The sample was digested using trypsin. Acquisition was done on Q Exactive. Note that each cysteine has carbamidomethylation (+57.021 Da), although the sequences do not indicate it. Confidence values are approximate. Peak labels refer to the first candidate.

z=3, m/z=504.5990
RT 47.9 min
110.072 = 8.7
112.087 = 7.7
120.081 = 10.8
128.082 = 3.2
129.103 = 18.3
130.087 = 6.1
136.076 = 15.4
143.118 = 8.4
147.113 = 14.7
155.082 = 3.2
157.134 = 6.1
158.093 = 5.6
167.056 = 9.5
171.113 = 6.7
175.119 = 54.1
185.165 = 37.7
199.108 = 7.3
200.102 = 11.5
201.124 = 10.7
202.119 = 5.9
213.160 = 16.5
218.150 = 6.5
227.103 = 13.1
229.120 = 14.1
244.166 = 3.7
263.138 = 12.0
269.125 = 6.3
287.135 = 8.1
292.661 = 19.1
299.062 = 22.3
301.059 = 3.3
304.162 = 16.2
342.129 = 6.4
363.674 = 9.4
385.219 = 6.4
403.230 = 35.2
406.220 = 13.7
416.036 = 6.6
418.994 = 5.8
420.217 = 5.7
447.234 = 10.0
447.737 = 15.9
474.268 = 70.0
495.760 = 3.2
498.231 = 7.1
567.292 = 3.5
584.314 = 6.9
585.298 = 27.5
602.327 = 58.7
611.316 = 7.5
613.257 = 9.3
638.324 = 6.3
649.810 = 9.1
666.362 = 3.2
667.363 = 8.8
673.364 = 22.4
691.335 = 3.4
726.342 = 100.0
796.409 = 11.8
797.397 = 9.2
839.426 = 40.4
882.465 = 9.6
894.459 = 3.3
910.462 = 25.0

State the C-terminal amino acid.
It is arginine (R).

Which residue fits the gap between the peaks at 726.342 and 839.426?
The observed gap, 113.084, agrees with the residue mass of leucine or isoleucine (L/I), 113.084.

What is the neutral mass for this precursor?
1510.775 Da; that is (m/z − 1.00728) times 3.

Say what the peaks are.
  175.119 y1
  304.162 y2
  403.230 y3
  202.119 y3²⁺
  474.268 y4
  602.327 y5
  673.364 y6
  229.120 b2
  385.219 b3
  611.316 b5
  726.342 b6
  363.674 b6²⁺
  839.426 b7
  420.217 b7²⁺
  910.462 b8
  158.093 y1-NH3
  287.135 y2-NH3
  584.314 y5-H2O
  585.298 y5-NH3
  292.661 y5-H2O²⁺
  691.335 y12-NH3²⁺
  201.124 a2
  882.465 a8
  143.118 internal AV-CO
  171.113 internal AV
  199.108 internal PE-CO
  200.102 internal AQ
  227.103 internal PE
  342.129 internal PED
  498.231 internal DRPE
  112.087 imm R-NH3

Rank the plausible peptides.
IDRPEDLAQAVER
ID confidence: 99%